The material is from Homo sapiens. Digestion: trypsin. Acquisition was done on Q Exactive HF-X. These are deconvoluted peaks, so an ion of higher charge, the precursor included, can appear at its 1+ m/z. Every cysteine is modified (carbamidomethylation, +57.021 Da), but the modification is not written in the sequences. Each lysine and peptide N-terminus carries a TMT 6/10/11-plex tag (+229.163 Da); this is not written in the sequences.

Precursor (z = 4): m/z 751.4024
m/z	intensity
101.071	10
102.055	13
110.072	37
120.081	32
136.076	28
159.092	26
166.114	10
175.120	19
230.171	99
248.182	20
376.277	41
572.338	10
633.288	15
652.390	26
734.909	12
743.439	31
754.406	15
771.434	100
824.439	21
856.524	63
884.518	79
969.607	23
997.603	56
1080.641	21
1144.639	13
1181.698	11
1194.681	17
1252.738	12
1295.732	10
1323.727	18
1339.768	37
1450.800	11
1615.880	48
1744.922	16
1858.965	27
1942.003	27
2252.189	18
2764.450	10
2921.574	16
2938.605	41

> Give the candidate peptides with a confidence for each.
1) RGEAQLLM[+15.9949]NEFESAKGDFEK (very strong)

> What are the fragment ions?
mz,ion
101.071,imm(Q)
102.055,imm(E)
120.081,imm(F)
230.171,whole tag
376.277,y1
572.338,b3
652.390,y3
734.909,y9 2+
743.439,a5
754.406,b5-NH3
771.434,b5
824.439,y5
856.524,a6
884.518,b6
969.607,a7
997.603,b7
1080.641,b8-CH4SO
1144.639,b8
1181.698,y6
1194.681,b9-CH4SO
1252.738,y7
1323.727,b10-CH4SO
1339.768,y8
1450.800,y9-H2O
1615.880,y10
1744.922,y11
1858.965,y12
1942.003,y13-CH4SO

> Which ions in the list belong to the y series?
y1, y3, y5, y6, y7, y8, y9, y10, y11 and y12.